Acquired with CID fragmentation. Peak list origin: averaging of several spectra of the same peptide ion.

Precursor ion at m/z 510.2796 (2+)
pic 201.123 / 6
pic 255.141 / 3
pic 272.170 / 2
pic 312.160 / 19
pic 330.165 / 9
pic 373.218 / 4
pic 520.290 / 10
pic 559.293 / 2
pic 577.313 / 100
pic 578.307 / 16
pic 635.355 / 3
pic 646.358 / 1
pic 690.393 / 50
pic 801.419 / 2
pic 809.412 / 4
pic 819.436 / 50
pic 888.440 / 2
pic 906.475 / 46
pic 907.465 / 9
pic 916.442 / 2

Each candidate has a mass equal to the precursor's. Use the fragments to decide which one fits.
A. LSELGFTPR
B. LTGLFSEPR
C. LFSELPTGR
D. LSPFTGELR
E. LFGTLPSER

The answer is A, LSELGFTPR. Matched b and y ions by option: 9 for A, 2 for B, 2 for C, 3 for D and 1 for E.

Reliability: secure, 99%
Labelled peaks:
b2	201.123
y2-NH3	255.141
y2	272.170
b3-H2O	312.160
b3	330.165
y3	373.218
y4	520.290
y5-H2O	559.293
y5	577.313
y5 iso1	578.307
y6	690.393
y7-H2O	801.419
y7	819.436
y8-H2O	888.440
y8	906.475
y8 iso1	907.465